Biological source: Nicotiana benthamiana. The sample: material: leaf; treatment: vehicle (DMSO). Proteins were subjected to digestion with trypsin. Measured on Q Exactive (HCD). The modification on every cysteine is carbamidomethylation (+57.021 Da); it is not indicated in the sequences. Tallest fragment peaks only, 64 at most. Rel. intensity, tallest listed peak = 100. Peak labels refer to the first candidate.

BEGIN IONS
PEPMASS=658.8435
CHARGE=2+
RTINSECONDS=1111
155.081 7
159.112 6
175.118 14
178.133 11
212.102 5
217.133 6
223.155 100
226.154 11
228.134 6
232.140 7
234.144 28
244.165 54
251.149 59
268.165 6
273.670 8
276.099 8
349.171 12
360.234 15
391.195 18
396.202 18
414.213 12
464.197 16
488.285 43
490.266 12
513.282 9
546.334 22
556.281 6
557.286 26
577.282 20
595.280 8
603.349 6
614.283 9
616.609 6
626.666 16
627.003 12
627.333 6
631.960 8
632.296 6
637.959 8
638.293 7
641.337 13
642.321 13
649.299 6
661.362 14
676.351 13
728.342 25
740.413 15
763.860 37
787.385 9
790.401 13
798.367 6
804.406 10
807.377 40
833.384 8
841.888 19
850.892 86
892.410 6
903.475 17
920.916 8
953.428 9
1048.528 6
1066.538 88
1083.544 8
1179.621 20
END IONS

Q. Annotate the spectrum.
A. 234.144 -> y2 +SK | 349.171 -> y3 +D | 464.197 -> y4 +D | 577.282 -> y5 +I | 676.351 -> y6 +V | 804.406 -> y7 +Q | 903.475 -> y8 +V | 1066.538 -> y9 +Y | 1179.621 -> y10 +I | 251.149 -> b2 +HI | 414.213 -> b3 +Y | 513.282 -> b4 +V | 641.337 -> b5 +Q | 740.413 -> b6 +V | 1083.544 -> b9 +IDD | 787.385 -> y7-NH3 | 1048.528 -> y9-H2O | 396.202 -> b3-H2O | 223.155 -> a2 | 228.134 -> int. VQ | 391.195 -> int. YVQ | 490.266 -> int. YVQV

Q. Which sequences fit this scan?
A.
* HIYVQVIDDSK (confidence 0.99)

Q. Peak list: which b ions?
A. b2, b3, b4, b5, b6 and b9.

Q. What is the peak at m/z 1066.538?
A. The peak at m/z 1066.538 is the ion y9, which here means the last 9 residues (YVQVIDDSK), charge 1+.

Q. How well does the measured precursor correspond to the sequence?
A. Calc. m/z 658.8459, error -3.6 ppm.

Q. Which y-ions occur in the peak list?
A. y2, y3, y4, y5, y6, y7, y8, y9 and y10.